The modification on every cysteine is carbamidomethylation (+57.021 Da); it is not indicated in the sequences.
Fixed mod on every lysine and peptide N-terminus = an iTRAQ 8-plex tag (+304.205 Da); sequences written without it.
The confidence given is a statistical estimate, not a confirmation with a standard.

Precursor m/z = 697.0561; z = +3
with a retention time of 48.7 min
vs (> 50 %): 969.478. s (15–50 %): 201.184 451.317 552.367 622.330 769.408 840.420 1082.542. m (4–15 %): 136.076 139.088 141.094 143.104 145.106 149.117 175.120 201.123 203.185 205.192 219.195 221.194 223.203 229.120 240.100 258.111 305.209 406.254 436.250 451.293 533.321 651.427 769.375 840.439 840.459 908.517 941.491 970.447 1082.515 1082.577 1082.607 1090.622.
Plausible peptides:
1. TTDFAEIVEQVTK [secure]
Elemental formula: C79[13C]14H153N21[15N]2O30
Calculated monoisotopic mass: 2088.1564 Da
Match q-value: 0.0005
From protein: SAM domain-containing protein (SAMD9L, A0ABI7WMZ1)
Residues: 770-782
Order not shown by the fragments: T2-D3, V8-Q10
Peaks accounted for:
| m/z | ion |
|---|---|
| 201.123 | internal VT |
| 305.209 | whole tag |
| 406.254 | b1 |
| 451.317 | y1 |
| 552.367 | y2 |
| 622.330 | b3 |
| 651.427 | y3 |
| 769.408 | b4 |
| 840.439 | b5 |
| 941.491 | a6 |
| 969.478 | b6 |
| 1082.577 | b7 |

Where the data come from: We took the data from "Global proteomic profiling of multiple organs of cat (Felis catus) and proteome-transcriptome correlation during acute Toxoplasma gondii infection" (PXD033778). The sample material stems from Felis catus. Cats were orally infected with Toxoplasma gondii PRU cysts or given PBS, and six organs were harvested on day 7 post-infection. iTRAQ 8-plex proteomics compared infected and control cats in each organ. Conditions of this sample: time: 7 days post-infection. Protein cleavage by trypsin. Which instrument? TripleTOF 5600.